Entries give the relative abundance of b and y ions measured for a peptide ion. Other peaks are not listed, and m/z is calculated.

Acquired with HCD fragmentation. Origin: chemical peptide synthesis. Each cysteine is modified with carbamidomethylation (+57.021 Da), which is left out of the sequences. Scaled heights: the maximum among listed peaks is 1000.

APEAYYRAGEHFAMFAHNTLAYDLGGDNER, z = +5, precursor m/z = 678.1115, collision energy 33
(1314.092,19) = b23^2,
(1175.047,25) = b21^2,
(1140.019,34) = y20^2,
(1139.529,28) = b20^2,
(1108.506,45) = b10,
(1038.449,16) = y9,
(1032.463,33) = b18^2,
(975.441,31) = b17^2,
(906.912,37) = b16^2,
(876.397,83) = b23^3,
(875.385,64) = y8,
(871.393,51) = b15^2,
(797.859,17) = b14^2,
(783.701,112) = b21^3,
(760.358,254) = y7,
(760.348,254) = y20^3,
(760.021,103) = b20^3,
(732.339,62) = b13^2,
(722.327,310) = b19^3,
(696.820,110) = b12^2,
(688.644,131) = b18^3,
(665.639,21) = y18^3,
(650.630,45) = b17^3,
(647.274,1000) = y6,
(623.286,132) = b11^2,
(590.253,301) = y5,
(533.231,119) = y4,
(488.562,10) = b13^3,
(464.883,14) = b12^3,
(418.204,229) = y3,
(380.683,56) = y7^2,
(369.177,19) = b4,
(324.141,59) = y6^2,
(304.162,39) = y2,
(298.140,96) = b3,
(295.630,32) = y5^2,
(267.119,18) = y4^2,
(175.119,102) = y1,
(169.097,100) = b2

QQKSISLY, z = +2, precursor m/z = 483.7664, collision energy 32
(838.467,11) = y7,
(785.452,46) = b7,
(710.408,89) = y6,
(672.367,108) = b6,
(585.336,33) = b5,
(472.251,38) = b4,
(393.229,18) = b7^2,
(385.219,17) = b3,
(382.197,16) = y3,
(336.687,10) = b6^2,
(295.165,201) = y2,
(293.171,8) = b5^2,
(257.124,58) = b2,
(182.081,1000) = y1

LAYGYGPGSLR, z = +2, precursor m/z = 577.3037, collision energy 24
(1040.516,101) = y10,
(979.488,5) = b10,
(969.479,461) = y9,
(866.404,6) = b9,
(806.416,610) = y8,
(779.372,4) = b8,
(749.394,291) = y7,
(625.298,48) = b6,
(586.331,787) = y6,
(529.309,337) = y5,
(520.762,70) = y10^2,
(485.243,1000) = y9^2,
(432.257,13) = y4,
(405.213,162) = b4,
(403.711,16) = y8^2,
(375.235,18) = y3,
(375.201,82) = y7^2,
(348.192,109) = b3,
(293.669,5) = y6^2,
(288.203,33) = y2,
(265.158,18) = y5^2,
(185.128,379) = b2,
(175.119,32) = y1

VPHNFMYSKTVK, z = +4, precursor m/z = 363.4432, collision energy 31
(1117.571,65) = y9,
(1003.528,90) = y8,
(856.460,256) = y7,
(725.419,904) = y6,
(627.819,263) = y10^2,
(595.299,43) = b5,
(562.356,1000) = y5,
(559.289,109) = y9^2,
(475.324,253) = y4,
(448.230,34) = b4,
(435.553,26) = b11^3,
(428.733,82) = y7^2,
(418.882,316) = y10^3,
(363.213,340) = y6^2,
(347.229,566) = y3,
(335.181,27) = y8^3,
(334.187,67) = b3,
(281.682,98) = y5^2,
(246.181,238) = y2,
(238.166,23) = y4^2,
(197.128,111) = b2,
(159.113,21) = y4^3,
(147.113,755) = y1

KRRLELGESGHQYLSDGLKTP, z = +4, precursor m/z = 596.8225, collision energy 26
(1020.535,676) = b18^2,
(993.525,77) = y9,
(963.993,240) = b17^2,
(935.482,76) = b16^2,
(834.452,66) = b14^2,
(830.462,128) = y8,
(777.910,137) = b13^2,
(757.073,792) = b20^3,
(723.391,876) = b19^3,
(717.378,200) = y7,
(696.379,161) = b12^2,
(680.692,500) = b18^3,
(642.998,816) = b17^3,
(632.349,718) = b11^2,
(630.346,65) = y6,
(623.990,312) = b16^3,
(585.648,167) = b15^3,
(556.637,475) = b14^3,
(518.943,806) = b13^3,
(491.793,45) = b8^2,
(464.588,1000) = b12^3,
(421.902,110) = b11^3,
(345.213,54) = y3,
(217.118,740) = y2,
(116.071,740) = y1

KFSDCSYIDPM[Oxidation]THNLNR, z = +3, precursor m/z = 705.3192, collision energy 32
(1476.690,5) = y12,
(1461.603,5) = b12,
(1389.658,8) = y11,
(1226.595,31) = y10,
(1116.467,374) = b9,
(1113.511,91) = y9,
(1001.440,70) = b8,
(998.484,234) = y8,
(993.428,27) = y16^2,
(919.893,41) = y15^2,
(913.398,7) = b15^2,
(901.431,42) = y7,
(888.356,210) = b7,
(876.377,17) = y14^2,
(856.856,4) = b14^2,
(818.864,24) = y13^2,
(754.395,318) = y6,
(738.849,23) = y12^2,
(725.292,104) = b6,
(695.333,26) = y11^2,
(653.348,250) = y5,
(638.260,34) = b5,
(613.801,20) = y10^2,
(607.263,10) = b10^2,
(558.737,12) = b9^2,
(557.259,72) = y9^2,
(516.289,259) = y4,
(499.745,1000) = y8^2,
(478.230,105) = b4,
(451.219,69) = y7^2,
(444.681,6) = b7^2,
(402.246,74) = y3,
(377.701,89) = y6^2,
(363.203,36) = b3,
(363.150,5) = b6^2,
(327.178,130) = y5^2,
(289.162,62) = y2,
(276.171,65) = b2,
(175.119,91) = y1

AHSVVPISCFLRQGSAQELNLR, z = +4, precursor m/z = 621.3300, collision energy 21
(984.491,497) = b18^2,
(919.970,509) = b17^2,
(889.952,1000) = y15^2,
(855.941,373) = b16^2,
(846.436,581) = y14^2,
(820.422,479) = b15^2,
(776.906,211) = b14^2,
(772.431,403) = y6,
(766.421,467) = y13^2,
(704.409,310) = b7,
(692.886,515) = y12^2,
(684.366,399) = b12^2,
(656.663,219) = b18^3,
(644.373,762) = y5,
(593.637,190) = y15^3,
(515.330,668) = y4,
(494.272,538) = b5,
(494.265,538) = y9^2,
(402.246,180) = y3,
(396.224,122) = b8^2,
(386.719,117) = y6^2,
(296.166,710) = b6^2,
(209.103,95) = b2

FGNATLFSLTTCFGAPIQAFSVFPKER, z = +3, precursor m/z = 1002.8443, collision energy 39
(1954.984,39) = y17,
(1853.937,36) = y16,
(1693.906,85) = y15,
(1546.838,242) = y14,
(1489.816,94) = y13,
(1418.779,783) = y12,
(1401.718,114) = y25^2,
(1321.726,97) = y11,
(1208.642,345) = y10,
(1080.584,409) = y9,
(1009.547,528) = y8,
(862.478,454) = y7,
(838.409,26) = b8,
(775.446,185) = y6,
(751.377,53) = b7,
(709.893,34) = y12^2,
(676.378,563) = y5,
(661.367,37) = y11^2,
(604.309,80) = b6,
(529.309,1000) = y4,
(491.225,76) = b5,
(432.257,65) = y3,
(390.177,198) = b4,
(338.692,27) = y5^2,
(319.140,607) = b3,
(304.162,100) = y2,
(205.097,356) = b2,
(175.119,582) = y1

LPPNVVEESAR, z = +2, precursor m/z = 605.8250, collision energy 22
(1097.559,9) = y10,
(1036.531,1) = b10,
(1000.506,425) = y9,
(965.494,1) = b9,
(903.453,18) = y8,
(878.462,4) = b8,
(789.410,15) = y7,
(749.419,4) = b7,
(690.342,66) = y6,
(620.377,17) = b6,
(591.273,29) = y5,
(549.283,1000) = y10^2,
(521.308,43) = b5,
(500.757,219) = y9^2,
(462.231,12) = y4,
(422.240,7) = b4,
(333.188,10) = y3,
(308.197,8) = b3,
(246.156,3) = y2,
(211.144,245) = b2,
(175.119,6) = y1

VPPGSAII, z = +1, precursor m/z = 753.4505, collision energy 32
(654.382,1000) = y7,
(622.356,165) = b7,
(557.329,156) = y6,
(509.272,120) = b6,
(438.235,28) = b5,
(351.203,20) = b4,
(294.181,15) = b3,
(245.186,9) = y2,
(197.128,214) = b2

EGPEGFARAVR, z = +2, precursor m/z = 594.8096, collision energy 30
(1014.500,160) = b10,
(915.432,14) = b9,
(905.495,11) = y8,
(844.395,40) = b8,
(776.453,44) = y7,
(530.288,1000) = y10^2,
(501.778,116) = y9^2,
(388.730,372) = y7^2,
(345.224,53) = y3,
(284.124,60) = b3,
(274.187,24) = y2,
(187.071,11) = b2,
(175.119,298) = y1

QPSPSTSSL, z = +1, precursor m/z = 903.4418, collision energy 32
(775.383,118) = y8,
(772.347,187) = b8,
(685.315,35) = b7,
(678.330,296) = y7,
(598.283,31) = b6,
(591.298,1000) = y6,
(497.235,26) = b5,
(494.246,36) = y5,
(410.203,20) = b4,
(407.214,69) = y4,
(313.151,135) = b3,
(306.166,43) = y3,
(226.119,165) = b2,
(219.134,117) = y2,
(132.102,15) = y1

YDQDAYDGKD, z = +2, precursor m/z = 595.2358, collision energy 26
(1056.427,14) = b9,
(1026.401,984) = y9,
(928.332,35) = b8,
(911.374,875) = y8,
(871.310,98) = b7,
(783.316,1000) = y7,
(756.284,82) = b6,
(668.289,683) = y6,
(597.251,701) = y5,
(593.220,293) = b5,
(528.717,16) = b9^2,
(522.183,285) = b4,
(513.704,53) = y9^2,
(456.191,351) = y8^2,
(434.188,652) = y4,
(407.156,275) = b3,
(334.648,12) = y6^2,
(319.161,597) = y3,
(299.129,7) = y5^2,
(279.098,867) = b2,
(262.140,117) = y2,
(134.045,70) = y1